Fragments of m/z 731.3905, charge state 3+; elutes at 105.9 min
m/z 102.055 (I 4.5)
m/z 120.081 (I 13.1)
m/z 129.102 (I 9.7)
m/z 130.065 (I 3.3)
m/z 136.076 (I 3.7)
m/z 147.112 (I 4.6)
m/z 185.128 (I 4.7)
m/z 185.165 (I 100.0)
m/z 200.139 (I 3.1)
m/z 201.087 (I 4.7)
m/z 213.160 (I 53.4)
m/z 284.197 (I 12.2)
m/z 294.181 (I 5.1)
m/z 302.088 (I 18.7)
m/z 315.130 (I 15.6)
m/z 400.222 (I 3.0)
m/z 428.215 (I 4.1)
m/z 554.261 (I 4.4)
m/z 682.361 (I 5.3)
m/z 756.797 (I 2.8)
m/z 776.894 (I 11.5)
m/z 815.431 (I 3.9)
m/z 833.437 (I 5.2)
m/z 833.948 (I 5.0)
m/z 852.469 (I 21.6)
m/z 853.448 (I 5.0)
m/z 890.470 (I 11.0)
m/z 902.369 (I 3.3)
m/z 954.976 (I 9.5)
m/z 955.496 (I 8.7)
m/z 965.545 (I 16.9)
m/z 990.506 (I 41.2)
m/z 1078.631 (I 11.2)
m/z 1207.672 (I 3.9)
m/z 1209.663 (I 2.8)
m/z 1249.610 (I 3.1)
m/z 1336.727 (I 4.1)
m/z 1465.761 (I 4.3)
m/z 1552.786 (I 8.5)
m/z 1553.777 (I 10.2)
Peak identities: 102.055 [E immonium], 120.081 [F immonium], 129.102 [y1-H2O], 147.112 [y1], 185.128 [internal IA], 185.165 [a2], 201.087 [internal AE], 213.160 [b2], 284.197 [b3], 294.181 [y2], 315.130 [internal AEN], 428.215 [internal IAEN], 554.261 [y4], 682.361 [y5], 776.894 [y13++], 833.437 [y14++], 852.469 [y7], 890.470 [y15++], 954.976 [y16++], 965.545 [y8], 990.506 [y17++], 1078.631 [y9], 1207.672 [y10], 1336.727 [y11], 1465.761 [y12], 1552.786 [y13], 1553.777 [y13 isotope]
Top candidate: VIAENLSEEEIIGLKEMFK
Confidence in the match: 0.99
Theoretical neutral mass: 2191.1446 Da
Error: +2.3 ppm
Explained intensity: 86%
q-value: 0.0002
Neutral mass: 2191.150 Da

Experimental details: Source species: Arabidopsis thaliana. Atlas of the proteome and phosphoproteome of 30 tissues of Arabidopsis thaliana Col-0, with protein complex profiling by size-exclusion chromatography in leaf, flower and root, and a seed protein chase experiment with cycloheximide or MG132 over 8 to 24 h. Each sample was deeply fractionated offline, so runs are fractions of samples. Recorded for this sample: strain: Columbia-0; genotype: wild type. The sample was digested using trypsin. Mass spectrometer Q Exactive HF, fragmentation HCD.